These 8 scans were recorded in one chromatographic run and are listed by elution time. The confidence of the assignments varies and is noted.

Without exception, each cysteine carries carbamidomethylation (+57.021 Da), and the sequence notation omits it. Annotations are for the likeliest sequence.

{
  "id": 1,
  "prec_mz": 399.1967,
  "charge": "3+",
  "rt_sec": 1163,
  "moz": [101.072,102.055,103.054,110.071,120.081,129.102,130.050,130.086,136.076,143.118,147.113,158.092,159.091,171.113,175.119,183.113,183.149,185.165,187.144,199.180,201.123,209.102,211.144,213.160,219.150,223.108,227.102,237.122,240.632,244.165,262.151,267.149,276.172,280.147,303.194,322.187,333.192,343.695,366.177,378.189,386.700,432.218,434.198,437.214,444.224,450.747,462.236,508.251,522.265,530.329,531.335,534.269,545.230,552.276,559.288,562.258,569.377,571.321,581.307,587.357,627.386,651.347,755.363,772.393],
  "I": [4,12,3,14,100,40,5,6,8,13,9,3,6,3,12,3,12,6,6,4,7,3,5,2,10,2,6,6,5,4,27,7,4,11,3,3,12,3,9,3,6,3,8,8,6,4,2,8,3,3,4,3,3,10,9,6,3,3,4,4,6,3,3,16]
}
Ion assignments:
147.11 → y(1)
333.19 → y(2)
462.24 → y(3)
559.29 → y(4)
280.15 → y(4)++
366.18 → b(3)
437.21 → b(4)
508.25 → b(5)
129.10 → y(1)-H2O
130.09 → y(1)-NH3
444.22 → y(3)-H2O
223.11 → y(3)-NH3++
201.12 → a(2)
322.19 → internal-IHA
102.06 → imm E
110.07 → imm H
159.09 → imm W
Top candidate: DIHAAEPEWK
Chance of being right: 0.99
Molecular formula: C54H78N14O17 | Mass error: +1.1 ppm

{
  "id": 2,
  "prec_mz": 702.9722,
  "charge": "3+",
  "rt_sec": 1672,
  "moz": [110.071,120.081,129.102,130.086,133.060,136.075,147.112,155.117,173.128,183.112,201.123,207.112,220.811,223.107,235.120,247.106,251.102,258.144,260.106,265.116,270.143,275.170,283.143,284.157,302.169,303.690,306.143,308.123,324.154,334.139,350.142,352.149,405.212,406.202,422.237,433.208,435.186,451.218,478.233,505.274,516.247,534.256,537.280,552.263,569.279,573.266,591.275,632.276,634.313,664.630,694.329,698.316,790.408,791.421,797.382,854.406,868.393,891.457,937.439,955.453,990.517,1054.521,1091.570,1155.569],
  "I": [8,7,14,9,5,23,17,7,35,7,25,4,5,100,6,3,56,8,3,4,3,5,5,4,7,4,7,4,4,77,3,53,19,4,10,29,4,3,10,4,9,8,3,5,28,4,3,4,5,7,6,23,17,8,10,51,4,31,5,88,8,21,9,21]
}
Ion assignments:
147.11 → y(1)
868.39 → y(8)
632.28 → y(17)+++
664.63 → y(18)+++
350.14 → b(3)
129.10 → y(1)-H2O
130.09 → y(1)-NH3
110.07 → imm H
136.08 → imm Y
Top candidate: DPHVCVMGEDVGHYGGSYK
Chance of being right: 0.60
Likely interfering peptide: SYTVTGVEM(ox)FQK/2 at m/z 703.34, with b(2) 251.10, y(2) 275.17, b(3) 352.15, y(3) 422.24, b(4) 451.22, b(5) 552.26, y(4) 569.28, y(5) 698.32, y(6) 797.38, y(7) 854.41, y(8) 955.45, y(9) 1054.52, y(10) 1155.57

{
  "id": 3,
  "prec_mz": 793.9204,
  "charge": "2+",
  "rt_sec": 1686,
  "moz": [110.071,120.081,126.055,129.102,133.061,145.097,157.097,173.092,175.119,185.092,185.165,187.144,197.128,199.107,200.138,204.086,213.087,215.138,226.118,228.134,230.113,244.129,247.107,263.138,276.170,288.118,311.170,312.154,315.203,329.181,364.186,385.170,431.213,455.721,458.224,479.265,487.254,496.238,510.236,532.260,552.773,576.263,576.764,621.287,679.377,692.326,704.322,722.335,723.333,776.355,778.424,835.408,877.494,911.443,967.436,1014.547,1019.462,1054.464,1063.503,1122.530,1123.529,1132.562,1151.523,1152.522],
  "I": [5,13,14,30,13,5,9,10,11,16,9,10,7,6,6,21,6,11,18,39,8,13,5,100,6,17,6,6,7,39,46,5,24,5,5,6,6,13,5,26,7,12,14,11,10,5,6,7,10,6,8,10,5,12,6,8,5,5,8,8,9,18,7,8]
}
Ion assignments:
175.12 → y(1)
778.42 → y(6)
877.49 → y(7)
1014.55 → y(8)
679.38 → y(11)++
230.11 → b(2)
213.09 → b(2)-NH3
692.33 → b(6)-H2O
110.07 → imm H
Top candidate: TQETLHVLQQAYR
Chance of being right: 0.90
Molecular formula: C69H111N21O22 | Mass error: +3.1 ppm

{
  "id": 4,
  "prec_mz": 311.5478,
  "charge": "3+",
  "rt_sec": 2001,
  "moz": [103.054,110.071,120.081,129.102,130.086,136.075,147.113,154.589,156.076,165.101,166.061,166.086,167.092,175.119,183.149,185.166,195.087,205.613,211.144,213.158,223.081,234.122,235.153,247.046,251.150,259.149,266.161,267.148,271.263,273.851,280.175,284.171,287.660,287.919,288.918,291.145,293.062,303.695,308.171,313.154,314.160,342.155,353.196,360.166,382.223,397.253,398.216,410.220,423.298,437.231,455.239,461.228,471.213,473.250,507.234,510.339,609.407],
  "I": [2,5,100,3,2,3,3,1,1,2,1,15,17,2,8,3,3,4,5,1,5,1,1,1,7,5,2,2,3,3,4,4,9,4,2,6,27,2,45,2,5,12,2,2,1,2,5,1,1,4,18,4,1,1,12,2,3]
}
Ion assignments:
147.11 → y(1)
284.17 → y(2)
397.25 → y(3)
510.34 → y(4)
609.41 → y(5)
273.85 → y(7)+++
211.14 → b(2)
423.30 → b(4)
129.10 → y(1)-H2O
130.09 → y(1)-NH3
266.16 → y(2)-H2O
267.15 → y(2)-NH3
183.15 → a(2)
110.07 → imm H
Top candidate: LPLVILHK
Chance of being right: 0.90
Molecular formula: C46H81N11O9 | Mass error: -0.3 ppm

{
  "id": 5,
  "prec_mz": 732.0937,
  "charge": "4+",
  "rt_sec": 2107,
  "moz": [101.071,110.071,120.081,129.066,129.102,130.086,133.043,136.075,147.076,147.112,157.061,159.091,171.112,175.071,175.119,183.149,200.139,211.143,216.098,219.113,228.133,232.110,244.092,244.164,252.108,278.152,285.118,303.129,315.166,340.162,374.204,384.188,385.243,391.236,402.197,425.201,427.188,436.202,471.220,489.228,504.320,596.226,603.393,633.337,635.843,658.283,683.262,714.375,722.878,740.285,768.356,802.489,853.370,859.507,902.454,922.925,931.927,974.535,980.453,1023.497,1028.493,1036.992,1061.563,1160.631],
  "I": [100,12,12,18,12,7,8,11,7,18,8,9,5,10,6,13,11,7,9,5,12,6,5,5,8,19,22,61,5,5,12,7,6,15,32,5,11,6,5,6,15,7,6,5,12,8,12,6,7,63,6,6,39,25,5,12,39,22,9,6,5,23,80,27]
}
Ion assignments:
147.11 → y(1)
436.20 → y(4)
596.23 → y(5)
683.26 → y(6)
740.29 → y(7)
853.37 → y(8)
427.19 → y(8)++
211.14 → b(2)
768.36 → b(14)++
931.93 → b(17)++
980.45 → b(18)++
1036.99 → b(19)++
129.10 → y(1)-H2O
130.09 → y(1)-NH3
922.93 → b(17)-H2O++
183.15 → a(2)
425.20 → internal-PTEP
110.07 → imm H
120.08 → imm F
133.04 → imm C(cam)
Top candidate: LPGHTGSVNECVFHPTEPIIGSCSSDK
Chance of being right: 0.90
Molecular formula: C124H193N35O43S2 | Mass error: +0.8 ppm

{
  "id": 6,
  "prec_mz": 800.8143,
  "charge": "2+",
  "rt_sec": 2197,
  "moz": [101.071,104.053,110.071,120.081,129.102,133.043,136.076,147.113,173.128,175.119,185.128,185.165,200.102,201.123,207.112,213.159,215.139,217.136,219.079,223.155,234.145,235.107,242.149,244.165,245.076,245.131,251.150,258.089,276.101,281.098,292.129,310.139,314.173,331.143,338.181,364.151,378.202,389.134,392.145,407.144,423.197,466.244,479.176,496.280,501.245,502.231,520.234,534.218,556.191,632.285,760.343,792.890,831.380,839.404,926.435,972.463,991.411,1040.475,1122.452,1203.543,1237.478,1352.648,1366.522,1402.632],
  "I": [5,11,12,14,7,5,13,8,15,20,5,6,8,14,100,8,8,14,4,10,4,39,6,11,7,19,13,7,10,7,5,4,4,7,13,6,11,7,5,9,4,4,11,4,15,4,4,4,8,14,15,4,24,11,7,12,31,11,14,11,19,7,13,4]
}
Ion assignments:
175.12 → y(1)
338.18 → y(2)
501.25 → y(3)
632.29 → y(4)
760.34 → y(5)
831.38 → y(6)
991.41 → y(7)
1122.45 → y(8)
1237.48 → y(9)
1366.52 → y(10)
235.11 → b(2)
364.15 → b(3)
479.18 → b(4)
207.11 → a(2)
200.10 → internal-AQ
245.08 → internal-ED
331.14 → internal-AQM
392.15 → internal-FED
101.07 → imm Q
104.05 → imm M
120.08 → imm F
133.04 → imm C(cam)
136.08 → imm Y
Top candidate: SFEDMCAQMYYR
Chance of being right: 0.99
Molecular formula: C68H97N17O22S3 | Mass error: -1.0 ppm

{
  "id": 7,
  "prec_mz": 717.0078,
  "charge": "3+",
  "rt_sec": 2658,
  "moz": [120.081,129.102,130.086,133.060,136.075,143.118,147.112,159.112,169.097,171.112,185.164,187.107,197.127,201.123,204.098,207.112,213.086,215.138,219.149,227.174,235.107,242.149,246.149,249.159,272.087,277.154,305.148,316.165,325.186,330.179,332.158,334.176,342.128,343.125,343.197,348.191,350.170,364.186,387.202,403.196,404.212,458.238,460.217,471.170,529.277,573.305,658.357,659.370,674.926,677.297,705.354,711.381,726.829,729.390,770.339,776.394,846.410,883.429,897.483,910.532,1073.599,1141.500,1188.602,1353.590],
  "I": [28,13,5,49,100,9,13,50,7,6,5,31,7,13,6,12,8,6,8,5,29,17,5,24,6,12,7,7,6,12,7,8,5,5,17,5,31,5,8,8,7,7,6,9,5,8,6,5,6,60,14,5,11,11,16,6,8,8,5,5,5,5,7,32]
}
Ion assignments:
147.11 → y(1)
404.21 → y(4)
770.34 → y(8)
883.43 → y(9)
1141.50 → y(11)
1353.59 → y(13)
677.30 → y(13)++
726.83 → y(14)++
187.11 → b(2)
350.17 → b(3)
129.10 → y(1)-H2O
130.09 → y(1)-NH3
169.10 → b(2)-H2O
332.16 → b(3)-H2O
159.11 → a(2)
143.12 → internal-IG-CO
171.11 → internal-IG
197.13 → internal-VP
201.12 → internal-LS
207.11 → internal-SF-CO
213.09 → internal-PD
235.11 → internal-SF
249.16 → internal-YL-CO
277.15 → internal-YL
316.17 → internal-SFV-H2O
330.18 → internal-LSF-H2O
334.18 → internal-SFV
342.13 → internal-PDE
348.19 → internal-LSF
364.19 → internal-YLS
471.17 → internal-PDEE
120.08 → imm F
136.08 → imm Y
Top candidate: SVYLSFVPDEEIGGHDGAEK
Chance of being right: 0.90
Molecular formula: C95H141N23O34 | Mass error: +0.2 ppm

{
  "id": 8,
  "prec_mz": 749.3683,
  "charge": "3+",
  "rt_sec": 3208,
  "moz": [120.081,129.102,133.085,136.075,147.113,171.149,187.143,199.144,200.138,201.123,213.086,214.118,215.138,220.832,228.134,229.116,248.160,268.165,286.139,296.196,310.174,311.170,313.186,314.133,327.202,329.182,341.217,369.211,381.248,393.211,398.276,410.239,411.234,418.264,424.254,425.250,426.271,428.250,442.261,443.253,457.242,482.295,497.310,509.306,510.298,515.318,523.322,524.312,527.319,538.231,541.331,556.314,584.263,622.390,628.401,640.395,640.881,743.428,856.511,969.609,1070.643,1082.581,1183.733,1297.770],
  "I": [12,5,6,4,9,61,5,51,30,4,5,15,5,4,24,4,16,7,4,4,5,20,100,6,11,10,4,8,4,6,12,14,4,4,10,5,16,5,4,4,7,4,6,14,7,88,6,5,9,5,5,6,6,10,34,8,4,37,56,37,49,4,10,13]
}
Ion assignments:
147.11 → y(1)
310.17 → y(2)
457.24 → y(3)
556.31 → y(4)
1082.58 → y(9)
129.10 → y(1)-H2O
120.08 → imm F
136.08 → imm Y
Top candidate: FPDTDSVTETAIGDLQVFYK
Chance of being right: 0.90
Molecular formula: C102H152N22O35 | Mass error: +1.8 ppm

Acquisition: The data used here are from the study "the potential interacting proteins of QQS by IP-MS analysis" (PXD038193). The material is from Arabidopsis thaliana. Anthers at flower stages 12-15 were collected; proteins were immunoprecipitated via the FLAG or GFP tag and analysed by LC-MS/MS on an LTQ instrument. Sample details: material: anthers; time: flower stage 12-15; genotype: QQS overexpression (35S:QQS-Flag); extract: anti-FLAG immunoprecipitation. Digested with trypsin. Fragmentation was carried out by HCD, with LTQ as the instrument.